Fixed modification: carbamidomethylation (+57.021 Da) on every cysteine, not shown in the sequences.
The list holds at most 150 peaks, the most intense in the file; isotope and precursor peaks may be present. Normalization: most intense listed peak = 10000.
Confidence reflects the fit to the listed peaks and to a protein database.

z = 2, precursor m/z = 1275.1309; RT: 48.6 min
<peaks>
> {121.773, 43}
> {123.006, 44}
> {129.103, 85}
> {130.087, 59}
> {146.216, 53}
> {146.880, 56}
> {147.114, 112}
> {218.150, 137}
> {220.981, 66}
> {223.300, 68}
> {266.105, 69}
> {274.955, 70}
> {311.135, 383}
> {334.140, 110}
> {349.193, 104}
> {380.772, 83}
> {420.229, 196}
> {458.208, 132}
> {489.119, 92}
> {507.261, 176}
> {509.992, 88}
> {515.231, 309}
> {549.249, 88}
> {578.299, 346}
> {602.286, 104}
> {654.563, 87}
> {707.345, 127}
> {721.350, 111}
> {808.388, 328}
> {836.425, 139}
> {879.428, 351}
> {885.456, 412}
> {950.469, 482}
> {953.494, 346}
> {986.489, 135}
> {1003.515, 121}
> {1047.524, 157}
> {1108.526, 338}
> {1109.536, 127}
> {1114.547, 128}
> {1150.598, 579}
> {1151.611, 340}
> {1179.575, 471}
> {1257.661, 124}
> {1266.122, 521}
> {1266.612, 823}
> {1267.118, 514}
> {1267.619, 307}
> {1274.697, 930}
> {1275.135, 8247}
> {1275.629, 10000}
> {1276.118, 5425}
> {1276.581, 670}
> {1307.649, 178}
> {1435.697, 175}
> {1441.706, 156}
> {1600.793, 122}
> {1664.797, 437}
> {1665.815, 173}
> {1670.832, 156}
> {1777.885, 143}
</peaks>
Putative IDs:
#1 (-17.03)-QQAFGEKLTQQQASAAATEASAMAK	near certain
Modifications: cyclisation to pyroglutamate on the N-terminus
Chemical formula: C107H173N31O39S
Taxon: Homo sapiens
Measured neutral mass: 2548.247 Da
Order not fixed by the main ion series: Q1-A3, S14-A15
Fragment ions: 129.103 y1-H2O+, 130.087 y1-NH3+, 147.114 y1+, 218.150 y2+, 311.135 b3+, 334.140 internal FGE, 349.193 y3+, 420.229 y4+, 458.208 b4+, 507.261 y5+, 515.231 b5+, 578.299 y6+, 707.345 y7+, 721.350 b13++, 808.388 y8+, 879.428 y9+, 885.456 b8+, 950.469 y10+, 953.494 y19++, 986.489 b9+, 1108.526 y12+, 1109.536 y12+ isotope, 1114.547 b10+, 1179.575 y13+, 1266.122 p-H2O++, 1307.649 y14+, 1435.697 y15+, 1441.706 b13+, 1664.797 y17+, 1670.832 b16+, 1777.885 y18+

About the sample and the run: The sample was obtained from Homo sapiens. Peptides were produced with trypsin as the protease. Fragmentation type: HCD.